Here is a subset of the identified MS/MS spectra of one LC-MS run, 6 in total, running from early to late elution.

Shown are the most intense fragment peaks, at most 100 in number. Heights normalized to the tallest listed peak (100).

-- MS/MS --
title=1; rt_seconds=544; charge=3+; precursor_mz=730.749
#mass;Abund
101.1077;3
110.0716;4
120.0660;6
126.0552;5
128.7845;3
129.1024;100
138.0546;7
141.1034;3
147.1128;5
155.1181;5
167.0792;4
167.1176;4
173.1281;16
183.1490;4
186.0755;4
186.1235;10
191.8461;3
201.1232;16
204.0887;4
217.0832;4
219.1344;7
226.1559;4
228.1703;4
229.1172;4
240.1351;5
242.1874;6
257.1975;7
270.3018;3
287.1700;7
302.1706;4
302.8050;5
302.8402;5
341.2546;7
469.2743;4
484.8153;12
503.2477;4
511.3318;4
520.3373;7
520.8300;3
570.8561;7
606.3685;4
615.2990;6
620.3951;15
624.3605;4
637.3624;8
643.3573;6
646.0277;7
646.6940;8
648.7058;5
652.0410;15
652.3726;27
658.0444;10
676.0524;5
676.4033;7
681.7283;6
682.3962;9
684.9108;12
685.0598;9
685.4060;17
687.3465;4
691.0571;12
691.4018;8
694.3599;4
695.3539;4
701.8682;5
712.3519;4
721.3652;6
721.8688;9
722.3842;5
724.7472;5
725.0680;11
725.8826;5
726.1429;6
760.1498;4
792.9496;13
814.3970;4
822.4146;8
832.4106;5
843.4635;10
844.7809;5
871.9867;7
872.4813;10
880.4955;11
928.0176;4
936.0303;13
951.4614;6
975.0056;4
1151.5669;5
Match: KLVKKEGGKATVETDTGKTVT (0.99)
Annotated peaks: 120.0660 is y(1) | 219.1344 is y(2) | 721.3652 is y(7) | 822.4146 is y(8) | 951.4614 is y(9) | 1151.5669 is y(11) | 242.1874 is b(2) | 341.2546 is b(3) | 484.8153 is b(9)^2 | 520.3373 is b(10)^2 | 570.8561 is b(11)^2 | 620.3951 is b(12)^2 | 684.9108 is b(13)^2 | 792.9496 is b(15)^2 | 843.4635 is b(16)^2 | 871.9867 is b(17)^2 | 936.0303 is b(18)^2 | 201.1232 is y(2)-H2O | 302.1706 is y(3)-H2O | 695.3539 is y(14)-H2O^2 | 511.3318 is b(10)-H2O^2 | 676.4033 is b(13)-NH3^2 | 101.1077 is a(1) | 724.7472 is precursor-H2O^3 | 725.0680 is precursor-NH3^3 | 287.1700 is TGK internal | 872.4813 is b(17)^2 isotope

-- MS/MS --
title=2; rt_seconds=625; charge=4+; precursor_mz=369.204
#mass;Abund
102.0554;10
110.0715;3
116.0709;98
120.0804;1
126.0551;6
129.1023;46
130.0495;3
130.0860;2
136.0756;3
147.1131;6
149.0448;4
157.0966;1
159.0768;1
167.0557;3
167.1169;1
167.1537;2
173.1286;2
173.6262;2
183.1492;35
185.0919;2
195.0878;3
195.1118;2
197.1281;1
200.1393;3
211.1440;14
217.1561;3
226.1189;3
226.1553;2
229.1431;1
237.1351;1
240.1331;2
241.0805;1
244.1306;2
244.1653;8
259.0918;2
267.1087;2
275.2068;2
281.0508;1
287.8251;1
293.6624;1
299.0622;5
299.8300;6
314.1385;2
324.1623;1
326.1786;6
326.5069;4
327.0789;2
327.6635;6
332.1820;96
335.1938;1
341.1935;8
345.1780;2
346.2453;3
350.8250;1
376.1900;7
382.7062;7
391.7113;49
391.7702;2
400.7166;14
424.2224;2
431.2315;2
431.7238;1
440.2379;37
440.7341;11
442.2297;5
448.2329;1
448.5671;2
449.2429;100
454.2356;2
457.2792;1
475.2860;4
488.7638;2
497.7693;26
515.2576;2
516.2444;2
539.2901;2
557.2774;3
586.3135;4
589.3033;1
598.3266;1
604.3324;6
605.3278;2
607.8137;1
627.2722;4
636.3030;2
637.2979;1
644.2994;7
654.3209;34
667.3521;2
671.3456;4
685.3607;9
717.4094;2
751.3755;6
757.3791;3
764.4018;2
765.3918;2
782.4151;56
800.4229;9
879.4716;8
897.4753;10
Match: IQRTEELEEAKK (0.90)
Annotated peaks: 147.1131 is y(1) | 275.2068 is y(2) | 346.2453 is y(3) | 173.6262 is y(3)^2 | 475.2860 is y(4) | 604.3324 is y(5) | 717.4094 is y(6) | 454.2356 is y(11)^3 | 757.3791 is b(6) | 129.1023 is y(1)-H2O | 130.0860 is y(1)-NH3 | 457.2792 is y(4)-H2O | 229.1431 is y(4)-H2O^2 | 586.3135 is y(5)-H2O | 293.6624 is y(5)-H2O^2 | 607.8137 is y(10)-H2O^2 | 102.0554 is E immonium

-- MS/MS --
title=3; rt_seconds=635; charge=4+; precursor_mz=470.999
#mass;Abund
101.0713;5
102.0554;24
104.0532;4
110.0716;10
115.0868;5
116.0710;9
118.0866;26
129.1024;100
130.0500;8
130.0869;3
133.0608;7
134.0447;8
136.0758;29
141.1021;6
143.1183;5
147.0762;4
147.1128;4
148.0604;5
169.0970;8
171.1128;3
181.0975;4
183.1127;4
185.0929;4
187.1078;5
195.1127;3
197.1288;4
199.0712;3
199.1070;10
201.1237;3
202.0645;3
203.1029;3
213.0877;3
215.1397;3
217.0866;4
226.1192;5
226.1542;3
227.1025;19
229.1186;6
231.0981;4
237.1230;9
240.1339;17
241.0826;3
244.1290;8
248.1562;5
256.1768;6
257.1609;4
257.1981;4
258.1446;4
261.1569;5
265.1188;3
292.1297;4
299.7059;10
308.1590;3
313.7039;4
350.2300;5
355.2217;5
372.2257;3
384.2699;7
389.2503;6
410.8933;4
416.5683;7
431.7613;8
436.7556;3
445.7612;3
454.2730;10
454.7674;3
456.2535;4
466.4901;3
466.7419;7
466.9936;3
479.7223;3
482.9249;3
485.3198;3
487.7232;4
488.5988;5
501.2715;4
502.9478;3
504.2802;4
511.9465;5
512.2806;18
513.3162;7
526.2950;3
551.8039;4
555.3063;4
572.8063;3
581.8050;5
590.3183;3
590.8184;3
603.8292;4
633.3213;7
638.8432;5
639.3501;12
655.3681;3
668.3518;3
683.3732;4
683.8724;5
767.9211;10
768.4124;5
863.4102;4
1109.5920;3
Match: RVKELTYQTEEDKKN (0.99)
Annotated peaks: 133.0608 is y(1) | 261.1569 is y(2) | 389.2503 is y(3) | 504.2802 is y(4) | 633.3213 is y(5) | 863.4102 is y(7) | 256.1768 is b(2) | 384.2699 is b(3) | 513.3162 is b(4) | 257.1609 is b(4)^2 | 313.7039 is b(5)^2 | 445.7612 is b(7)^2 | 244.1290 is y(2)-NH3 | 372.2257 is y(3)-NH3 | 308.1590 is y(5)-H2O^2 | 487.7232 is y(8)-NH3^2 | 248.1562 is b(4)-H2O^2 | 355.2217 is b(6)-H2O^2 | 436.7556 is b(7)-H2O^2 | 501.2715 is b(8)-NH3^2 | 551.8039 is b(9)-NH3^2 | 485.3198 is a(4) | 466.4901 is precursor-H2O^4 | 466.7419 is precursor-NH3^4 | 101.0713 is Q immonium | 102.0554 is E immonium | 136.0758 is Y immonium | 466.9936 is precursor-NH3^4 isotope

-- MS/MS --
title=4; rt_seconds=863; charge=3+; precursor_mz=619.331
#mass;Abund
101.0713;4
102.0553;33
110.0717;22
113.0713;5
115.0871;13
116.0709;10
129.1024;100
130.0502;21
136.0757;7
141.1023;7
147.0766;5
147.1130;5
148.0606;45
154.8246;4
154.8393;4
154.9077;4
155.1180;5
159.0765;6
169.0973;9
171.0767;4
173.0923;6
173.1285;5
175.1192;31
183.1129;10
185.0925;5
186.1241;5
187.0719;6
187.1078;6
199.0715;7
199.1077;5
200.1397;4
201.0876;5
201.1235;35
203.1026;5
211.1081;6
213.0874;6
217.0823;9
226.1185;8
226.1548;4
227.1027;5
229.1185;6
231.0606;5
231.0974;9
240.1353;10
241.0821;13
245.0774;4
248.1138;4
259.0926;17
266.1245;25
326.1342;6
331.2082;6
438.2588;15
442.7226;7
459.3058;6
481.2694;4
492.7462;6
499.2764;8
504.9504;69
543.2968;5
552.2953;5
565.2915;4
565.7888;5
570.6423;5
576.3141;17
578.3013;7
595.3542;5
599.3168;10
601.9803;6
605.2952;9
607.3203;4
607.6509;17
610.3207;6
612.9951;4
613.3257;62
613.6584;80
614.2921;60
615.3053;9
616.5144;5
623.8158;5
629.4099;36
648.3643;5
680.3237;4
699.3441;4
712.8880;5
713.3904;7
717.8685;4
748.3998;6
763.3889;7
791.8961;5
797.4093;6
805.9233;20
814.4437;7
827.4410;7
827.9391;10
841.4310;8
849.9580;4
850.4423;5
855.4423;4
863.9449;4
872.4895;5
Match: EVDAEQRRGADAVKGVR (0.90)
Annotated peaks: 175.1192 is y(1) | 331.2082 is y(3) | 459.3058 is y(4) | 629.4099 is y(6) | 872.4895 is y(9) | 504.9504 is y(14)^3 | 814.4437 is y(15)^2 | 543.2968 is y(15)^3 | 576.3141 is y(16)^3 | 229.1185 is b(2) | 492.7462 is b(8)^2 | 614.2921 is b(11)^2 | 699.3441 is b(13)^2 | 763.3889 is b(14)^2 | 791.8961 is b(15)^2 | 841.4310 is b(16)^2 | 648.3643 is y(12)-NH3^2 | 712.8880 is y(13)-NH3^2 | 748.3998 is y(14)-NH3^2 | 805.9233 is y(15)-NH3^2 | 855.4423 is y(16)-NH3^2 | 211.1081 is b(2)-H2O | 326.1342 is b(3)-H2O | 605.2952 is b(11)-H2O^2 | 102.0553 is a(1) | 201.1235 is a(2) | 613.3257 is precursor-H2O^3 | 613.6584 is precursor-NH3^3 | 101.0713 is Q immonium | 713.3904 is y(13)-NH3^2 isotope

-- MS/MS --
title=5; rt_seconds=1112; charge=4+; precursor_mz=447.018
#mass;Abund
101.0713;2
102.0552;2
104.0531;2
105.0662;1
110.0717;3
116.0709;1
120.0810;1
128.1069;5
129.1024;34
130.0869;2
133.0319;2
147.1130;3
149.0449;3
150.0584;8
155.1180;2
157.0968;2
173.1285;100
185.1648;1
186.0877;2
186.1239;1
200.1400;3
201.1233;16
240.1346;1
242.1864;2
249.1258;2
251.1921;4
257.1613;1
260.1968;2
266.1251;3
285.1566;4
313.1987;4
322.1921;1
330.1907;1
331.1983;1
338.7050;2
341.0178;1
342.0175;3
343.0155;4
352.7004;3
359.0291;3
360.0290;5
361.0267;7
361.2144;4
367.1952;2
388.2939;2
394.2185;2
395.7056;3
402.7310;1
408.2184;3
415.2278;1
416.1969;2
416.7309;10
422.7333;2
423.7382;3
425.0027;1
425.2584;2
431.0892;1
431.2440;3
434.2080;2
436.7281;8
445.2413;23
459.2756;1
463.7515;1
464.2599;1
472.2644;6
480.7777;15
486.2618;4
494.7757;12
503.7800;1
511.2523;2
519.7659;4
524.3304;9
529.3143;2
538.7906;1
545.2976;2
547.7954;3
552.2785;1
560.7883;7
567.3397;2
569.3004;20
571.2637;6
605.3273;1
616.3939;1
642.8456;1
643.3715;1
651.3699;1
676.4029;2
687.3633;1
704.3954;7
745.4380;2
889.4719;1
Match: AKVGKADKEIEDLKIK (0.90)
Annotated peaks: 147.1130 is y(1) | 260.1968 is y(2) | 388.2939 is y(3) | 251.1921 is y(4)^2 | 616.3939 is y(5) | 745.4380 is y(6) | 651.3699 is y(11)^2 | 529.3143 is y(14)^3 | 200.1400 is b(2) | 464.2599 is b(9)^2 | 642.8456 is b(12)^2 | 129.1024 is y(1)-H2O | 130.0869 is y(1)-NH3 | 242.1864 is y(2)-H2O | 102.0552 is E immonium

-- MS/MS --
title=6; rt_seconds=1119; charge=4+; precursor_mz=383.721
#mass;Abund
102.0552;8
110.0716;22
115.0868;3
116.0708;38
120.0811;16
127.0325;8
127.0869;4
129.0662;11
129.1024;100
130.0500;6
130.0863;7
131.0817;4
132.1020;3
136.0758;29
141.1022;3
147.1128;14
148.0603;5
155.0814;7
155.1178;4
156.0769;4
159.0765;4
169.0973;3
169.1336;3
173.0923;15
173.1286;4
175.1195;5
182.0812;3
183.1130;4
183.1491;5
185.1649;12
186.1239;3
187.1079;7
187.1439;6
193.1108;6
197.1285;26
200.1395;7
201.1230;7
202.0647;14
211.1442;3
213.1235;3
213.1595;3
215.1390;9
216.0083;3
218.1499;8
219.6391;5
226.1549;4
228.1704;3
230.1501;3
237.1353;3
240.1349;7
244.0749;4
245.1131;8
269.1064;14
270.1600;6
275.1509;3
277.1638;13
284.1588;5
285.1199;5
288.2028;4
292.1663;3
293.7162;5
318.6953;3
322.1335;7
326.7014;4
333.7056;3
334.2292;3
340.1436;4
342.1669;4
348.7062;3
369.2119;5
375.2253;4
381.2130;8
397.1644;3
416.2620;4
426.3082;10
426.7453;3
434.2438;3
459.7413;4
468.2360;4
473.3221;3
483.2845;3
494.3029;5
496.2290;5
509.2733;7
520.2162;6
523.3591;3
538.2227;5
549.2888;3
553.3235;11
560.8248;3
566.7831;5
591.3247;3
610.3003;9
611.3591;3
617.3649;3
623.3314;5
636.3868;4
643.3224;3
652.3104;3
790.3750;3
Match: HMAKVLTKEIYAK (0.99)
Annotated peaks: 147.1128 is y(1) | 218.1499 is y(2) | 381.2130 is y(3) | 426.7453 is y(7)^2 | 483.2845 is y(8)^2 | 269.1064 is b(2) | 340.1436 is b(3) | 468.2360 is b(4) | 284.1588 is b(5)^2 | 129.1024 is y(1)-H2O | 130.0863 is y(1)-NH3 | 200.1395 is y(2)-H2O | 201.1230 is y(2)-NH3 | 322.1335 is b(3)-H2O | 275.1509 is b(5)-H2O^2 | 102.0552 is E immonium | 110.0716 is H immonium | 136.0758 is Y immonium

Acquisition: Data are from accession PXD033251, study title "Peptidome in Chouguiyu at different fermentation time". The sample is from Siniperca chuatsi. Sample conditions: material: fermented fish (Chouguiyu); treatment: spontaneous fermentation; time: 8 days fermentation; extract: peptide extract (0.01 M HCl, ethanol deproteinised). Enzyme: none (no digestion step). Fragmentation by HCD; spectra measured on Q Exactive HF.